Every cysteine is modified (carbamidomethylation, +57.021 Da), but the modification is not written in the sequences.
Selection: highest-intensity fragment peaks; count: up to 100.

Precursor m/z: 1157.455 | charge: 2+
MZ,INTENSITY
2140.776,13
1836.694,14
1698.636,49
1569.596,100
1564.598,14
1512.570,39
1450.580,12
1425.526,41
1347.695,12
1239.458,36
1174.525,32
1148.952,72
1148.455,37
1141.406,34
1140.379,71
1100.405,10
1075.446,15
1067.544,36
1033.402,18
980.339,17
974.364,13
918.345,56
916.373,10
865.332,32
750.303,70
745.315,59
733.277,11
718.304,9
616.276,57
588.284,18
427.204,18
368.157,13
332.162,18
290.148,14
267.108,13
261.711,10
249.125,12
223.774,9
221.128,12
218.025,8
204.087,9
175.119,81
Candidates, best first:
  TFTEHEGSWVCDDCYHDR | 0.99
PTMs: only the fixed ones
Molecular formula: C97H132N28O35S2
Share of listed intensity explained: 85%
Cleavages seen: 14 of 17
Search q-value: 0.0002
Source protein: LIM zinc-binding domain-containing protein (NEMVEDRAFT_v1g127058, A7SQ31)
Fragment annotation:
  175.12 y1
  221.13 a2
  249.13 b2
  267.11 internal EH
  290.15 y2
  332.16 b3-H2O
  368.16 internal TEH
  427.20 y3
  588.28 a5
  616.28 b5
  733.28 y5-NH3
  745.32 b6
  750.30 y5
  865.33 y6
  918.35 y14++
  974.36 y15-NH3++
  980.34 y7
  1033.40 y16++
  1075.45 b9
  1140.38 y8
  1148.46 precursor-H2O++
  1148.95 precursor-NH3++
  1174.53 b10
  1239.46 y9
  1425.53 y10
  1512.57 y11
  1564.60 b13
  1569.60 y12
  1698.64 y13

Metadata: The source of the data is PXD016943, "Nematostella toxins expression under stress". The origin of the sample is Nematostella vectensis. Recorded for this sample: material: whole polyps (3 females pooled); strain: North Carolina population; treatment: control (20 °C, normal conditions). Proteins were proteolysed with trypsin. Spectra from Q Exactive, fragmentation method HCD.